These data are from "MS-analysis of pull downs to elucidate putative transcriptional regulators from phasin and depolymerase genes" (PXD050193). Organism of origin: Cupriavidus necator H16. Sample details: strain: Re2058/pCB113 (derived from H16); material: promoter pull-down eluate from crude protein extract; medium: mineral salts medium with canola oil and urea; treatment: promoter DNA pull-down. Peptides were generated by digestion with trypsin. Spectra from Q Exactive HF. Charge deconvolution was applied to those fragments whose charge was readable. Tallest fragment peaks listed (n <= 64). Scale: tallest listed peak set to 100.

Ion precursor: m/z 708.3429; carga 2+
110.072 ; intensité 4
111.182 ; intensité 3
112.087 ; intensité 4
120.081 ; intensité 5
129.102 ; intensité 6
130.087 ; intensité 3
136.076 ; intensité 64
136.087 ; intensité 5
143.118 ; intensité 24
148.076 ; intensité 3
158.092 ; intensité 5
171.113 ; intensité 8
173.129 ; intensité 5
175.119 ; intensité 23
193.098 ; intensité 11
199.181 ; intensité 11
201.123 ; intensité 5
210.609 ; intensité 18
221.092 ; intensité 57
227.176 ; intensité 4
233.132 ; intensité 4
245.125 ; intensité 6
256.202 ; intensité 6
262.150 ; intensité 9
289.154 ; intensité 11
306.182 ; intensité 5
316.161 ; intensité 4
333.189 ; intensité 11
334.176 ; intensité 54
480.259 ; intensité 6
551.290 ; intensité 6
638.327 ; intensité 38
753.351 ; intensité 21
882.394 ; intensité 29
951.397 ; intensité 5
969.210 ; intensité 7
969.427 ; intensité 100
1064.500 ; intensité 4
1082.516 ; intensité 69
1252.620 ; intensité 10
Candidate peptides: {"YGILSQ[Deamidated]DSAFASR": "very high"}
Modified residues: deamidation on Q6 | Formula: C62H94N16O22 | Backbone bonds with an ion: 12 of 12 | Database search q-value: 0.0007 | Measured neutral mass: 1414.671 Da
Marked peaks:
* 175.119 = y1 +R
* 262.150 = y2 +S
* 333.189 = y3 +A
* 480.259 = y4 +F
* 551.290 = y5 +A
* 638.327 = y6 +S
* 753.351 = y7 +D
* 882.394 = y8 +Q[Deamidated]
* 969.427 = y9 +S
* 1082.516 = y10 +L
* 1252.620 = y12 +GI
* 221.092 = b2 +YG
* 334.176 = b3 +I
* 158.092 = y1-17
* 245.125 = y2-17
* 1064.500 = y10-18
* 316.161 = b3-18
* 193.098 = a2
* 306.182 = a3
* 143.118 = internal GI-28
* 171.113 = internal GI
* 173.129 = internal LS-28
* 199.181 = internal IL-28
* 201.123 = internal LS
* 227.176 = internal IL
* 112.087 = R-17 immonium
* 120.081 = F immonium
* 136.076 = Y immonium